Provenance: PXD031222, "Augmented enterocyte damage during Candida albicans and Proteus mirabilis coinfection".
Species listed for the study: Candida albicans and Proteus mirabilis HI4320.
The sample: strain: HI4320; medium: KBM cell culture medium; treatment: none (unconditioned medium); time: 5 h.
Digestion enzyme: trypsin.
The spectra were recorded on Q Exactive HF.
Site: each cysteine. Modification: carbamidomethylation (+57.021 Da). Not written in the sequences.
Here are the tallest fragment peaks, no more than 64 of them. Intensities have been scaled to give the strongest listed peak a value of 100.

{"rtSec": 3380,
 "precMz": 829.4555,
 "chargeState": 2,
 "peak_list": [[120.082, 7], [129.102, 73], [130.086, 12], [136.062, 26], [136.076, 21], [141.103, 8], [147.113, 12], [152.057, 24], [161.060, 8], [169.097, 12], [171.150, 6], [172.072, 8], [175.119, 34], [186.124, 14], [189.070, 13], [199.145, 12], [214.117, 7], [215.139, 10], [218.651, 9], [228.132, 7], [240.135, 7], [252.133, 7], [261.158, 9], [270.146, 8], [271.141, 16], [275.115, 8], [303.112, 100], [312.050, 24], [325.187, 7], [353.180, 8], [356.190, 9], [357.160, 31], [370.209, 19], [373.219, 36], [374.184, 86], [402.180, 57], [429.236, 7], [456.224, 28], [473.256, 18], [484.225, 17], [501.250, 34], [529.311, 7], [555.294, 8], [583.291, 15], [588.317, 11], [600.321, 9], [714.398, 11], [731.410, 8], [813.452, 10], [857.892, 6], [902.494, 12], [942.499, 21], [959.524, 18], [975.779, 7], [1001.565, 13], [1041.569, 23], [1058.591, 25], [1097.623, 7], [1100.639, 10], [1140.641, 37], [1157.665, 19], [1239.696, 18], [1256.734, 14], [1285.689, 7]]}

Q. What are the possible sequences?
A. MGNVVVVEVTTRPTR (99%)

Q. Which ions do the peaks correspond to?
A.
  175.119 y1
  373.219 y3
  529.311 y4
  731.410 y6
  959.524 y8
  1058.591 y9
  1157.665 y10
  1256.734 y11
  189.070 b2
  303.112 b3
  402.180 b4
  501.250 b5
  600.321 b6
  1285.689 b12
  356.190 y3-NH3
  714.398 y6-NH3
  813.452 y7-NH3
  942.499 y8-NH3
  1041.569 y9-NH3
  1140.641 y10-NH3
  1239.696 y11-NH3
  484.225 b5-NH3
  583.291 b6-NH3
  275.115 a3
  374.184 a4
  473.256 a5
  171.150 int. VV-CO
  172.072 int. GN
  186.124 int. NV-CO
  199.145 int. VV
  214.117 int. NV
  271.141 int. GNV
  370.209 int. GNVV
  429.236 int. VEVT

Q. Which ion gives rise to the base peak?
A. m/z 303.112, ion b3, the first 3 residues (MGN), charge 1+.

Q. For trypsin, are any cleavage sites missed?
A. No, none.

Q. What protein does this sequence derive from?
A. Ribonuclease R (rnr, B4F273, Proteus mirabilis), residues 188 to 202.

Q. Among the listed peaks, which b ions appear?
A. b2, b3, b4, b5, b6 and b12.